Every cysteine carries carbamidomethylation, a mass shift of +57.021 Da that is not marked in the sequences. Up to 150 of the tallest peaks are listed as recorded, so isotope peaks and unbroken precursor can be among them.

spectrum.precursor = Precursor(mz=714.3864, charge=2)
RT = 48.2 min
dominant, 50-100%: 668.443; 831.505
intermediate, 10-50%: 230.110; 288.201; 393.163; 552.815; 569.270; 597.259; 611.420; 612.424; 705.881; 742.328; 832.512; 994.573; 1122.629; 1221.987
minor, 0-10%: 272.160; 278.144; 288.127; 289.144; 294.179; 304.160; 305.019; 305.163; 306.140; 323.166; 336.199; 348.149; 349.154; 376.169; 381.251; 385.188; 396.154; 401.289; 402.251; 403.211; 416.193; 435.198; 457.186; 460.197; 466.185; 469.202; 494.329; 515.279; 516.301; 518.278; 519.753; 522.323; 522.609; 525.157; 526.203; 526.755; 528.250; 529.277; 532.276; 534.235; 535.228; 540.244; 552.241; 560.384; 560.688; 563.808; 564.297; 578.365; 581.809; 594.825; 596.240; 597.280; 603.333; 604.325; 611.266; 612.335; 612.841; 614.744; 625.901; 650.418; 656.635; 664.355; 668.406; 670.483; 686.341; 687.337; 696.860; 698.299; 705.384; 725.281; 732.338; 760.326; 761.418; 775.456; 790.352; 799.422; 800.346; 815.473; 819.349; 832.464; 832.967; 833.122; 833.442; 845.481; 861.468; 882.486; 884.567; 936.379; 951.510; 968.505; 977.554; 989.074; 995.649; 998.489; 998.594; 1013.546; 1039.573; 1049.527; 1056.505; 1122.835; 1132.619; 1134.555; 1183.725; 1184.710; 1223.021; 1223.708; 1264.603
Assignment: GFTQYYGPLLIR (firm, 99%)
Modified residues: none
Share of listed intensity explained: 49%
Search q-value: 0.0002
Observed mass: 1426.758 Da
Labelled peaks: 230.110 is int. TQ; 278.144 is a3; 288.127 is b3-H2O; 288.201 is y2; 306.140 is b3; 381.251 is int. GPLL; 401.289 is y3; 416.193 is b4-H2O; 540.244 is int. FTQY; 569.270 is a5; 597.259 is b5; 603.333 is y10-H2O(2+); 611.420 is y5; 612.335 is y10(2+); 612.841 is y10(2+)+i; 668.443 is y6; 705.384 is p-H2O(2+); 705.881 is p-NH3(2+); 742.328 is b6-H2O; 760.326 is b6; 831.505 is y7; 832.512 is y7+i; 977.554 is y8-NH3; 994.573 is y8; 1122.629 is y9

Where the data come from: The sample analysed here came from Caulobacter vibrioides NA1000. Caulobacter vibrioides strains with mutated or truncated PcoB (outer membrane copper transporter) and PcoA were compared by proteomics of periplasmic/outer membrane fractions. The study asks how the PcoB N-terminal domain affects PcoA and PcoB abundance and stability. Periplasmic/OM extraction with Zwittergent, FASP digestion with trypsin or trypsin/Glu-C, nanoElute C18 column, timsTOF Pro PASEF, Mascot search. Sample details: strain: NA1000; medium: PYE. The proteins had been digested by trypsin. Measured on timsTOF Pro.